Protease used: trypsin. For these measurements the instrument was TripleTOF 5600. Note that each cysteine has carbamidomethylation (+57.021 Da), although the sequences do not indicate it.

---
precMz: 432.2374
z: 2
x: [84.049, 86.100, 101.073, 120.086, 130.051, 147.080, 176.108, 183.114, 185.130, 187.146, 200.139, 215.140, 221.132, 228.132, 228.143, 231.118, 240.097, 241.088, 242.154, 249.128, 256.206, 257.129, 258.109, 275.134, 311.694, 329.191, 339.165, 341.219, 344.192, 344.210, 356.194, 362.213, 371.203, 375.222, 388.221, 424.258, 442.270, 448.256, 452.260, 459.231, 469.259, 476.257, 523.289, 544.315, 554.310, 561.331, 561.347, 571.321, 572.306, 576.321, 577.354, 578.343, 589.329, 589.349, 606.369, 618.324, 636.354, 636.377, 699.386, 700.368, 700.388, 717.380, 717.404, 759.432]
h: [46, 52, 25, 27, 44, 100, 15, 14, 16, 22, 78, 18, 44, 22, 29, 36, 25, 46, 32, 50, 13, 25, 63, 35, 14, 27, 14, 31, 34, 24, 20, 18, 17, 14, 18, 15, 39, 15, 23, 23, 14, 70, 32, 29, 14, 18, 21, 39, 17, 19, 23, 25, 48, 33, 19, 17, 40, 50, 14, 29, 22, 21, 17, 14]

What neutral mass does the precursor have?
862.460 Da, where the mass equals 2 times (m/z − 1.00728).

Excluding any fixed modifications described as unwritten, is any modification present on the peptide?
None.

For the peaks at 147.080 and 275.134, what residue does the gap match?
A gap of 128.054 fits glutamine (Q), residue mass 128.059.

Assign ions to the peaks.
86.100	Imm-L/I
101.073	Imm-Q
130.051	y1-NH3
147.080	y1
221.132	a2
231.118	b2-H2O
249.128	b2
257.129	y2-H2O
258.109	y2-NH3
275.134	y2
344.192	b3-H2O
362.213	b3
371.203	y3-NH3
388.221	y3
442.270	int. TLNL
459.231	b4-NH3
476.257	b4
561.347	a5
571.321	b5-H2O
572.306	b5-NH3
589.329	b5
699.386	b6-H2O
700.368	b6-NH3
717.404	b6

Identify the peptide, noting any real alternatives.
FTLNLQQ
P(correct): 0.99
Other contenders: n/a

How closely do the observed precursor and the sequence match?
The error is +6.2 ppm relative to the theoretical m/z of 432.2347.

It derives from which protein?
Polypeptide N-acetylgalactosaminyltransferase 2 (GALNT2, Q10471), residues 565 to 571.

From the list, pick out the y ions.
y1, y2 and y3.

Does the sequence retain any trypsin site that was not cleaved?
None.